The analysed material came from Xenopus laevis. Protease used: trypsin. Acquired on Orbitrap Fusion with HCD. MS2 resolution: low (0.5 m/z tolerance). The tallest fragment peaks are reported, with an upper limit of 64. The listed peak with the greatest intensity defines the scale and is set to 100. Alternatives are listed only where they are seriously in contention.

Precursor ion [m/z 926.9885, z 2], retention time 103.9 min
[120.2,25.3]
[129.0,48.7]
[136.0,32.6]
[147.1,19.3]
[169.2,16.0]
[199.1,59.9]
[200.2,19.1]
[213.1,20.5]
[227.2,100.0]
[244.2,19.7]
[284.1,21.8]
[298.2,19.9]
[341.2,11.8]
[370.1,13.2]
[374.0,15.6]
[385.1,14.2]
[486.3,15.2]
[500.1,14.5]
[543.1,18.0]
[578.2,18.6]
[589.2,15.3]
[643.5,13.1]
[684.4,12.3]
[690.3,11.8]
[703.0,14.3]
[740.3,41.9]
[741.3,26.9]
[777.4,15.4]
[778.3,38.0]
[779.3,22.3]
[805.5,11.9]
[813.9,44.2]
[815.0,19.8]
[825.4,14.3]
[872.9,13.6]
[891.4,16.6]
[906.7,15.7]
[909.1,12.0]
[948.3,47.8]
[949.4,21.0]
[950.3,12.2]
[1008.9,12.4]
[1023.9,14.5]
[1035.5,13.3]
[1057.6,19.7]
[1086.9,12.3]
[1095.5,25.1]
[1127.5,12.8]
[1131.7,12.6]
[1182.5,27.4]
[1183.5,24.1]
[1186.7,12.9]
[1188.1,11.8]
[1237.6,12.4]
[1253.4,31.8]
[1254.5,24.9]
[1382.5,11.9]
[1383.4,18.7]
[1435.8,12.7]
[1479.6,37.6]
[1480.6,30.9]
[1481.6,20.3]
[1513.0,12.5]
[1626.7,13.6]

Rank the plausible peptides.
ILFPEASFGISITDSQK - secure, 99%

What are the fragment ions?
129.0: y1-H2O | 147.1: y1 | 199.1: a2 | 227.2: b2 | 374.0: b3 | 578.2: y5 | 740.3: b7-H2O or y14++ | 778.3: y7 | 779.3: y7 isotope | 813.9: y15++ | 891.4: y8 | 948.3: y9 | 949.4: y9 isotope | 1057.6: b10-H2O | 1095.5: y10 | 1182.5: y11 | 1183.5: y11 isotope | 1253.4: y12 | 1254.5: y12 isotope | 1382.5: y13 | 1479.6: y14 | 1480.6: y14 isotope | 1626.7: y15

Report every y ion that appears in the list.
y1, y5, y7, y8, y9, y10, y11, y12, y13, y14 and y15.

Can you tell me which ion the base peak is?
That's b2 at m/z 227.2, in other words the first 2 residues (IL), charge 1+.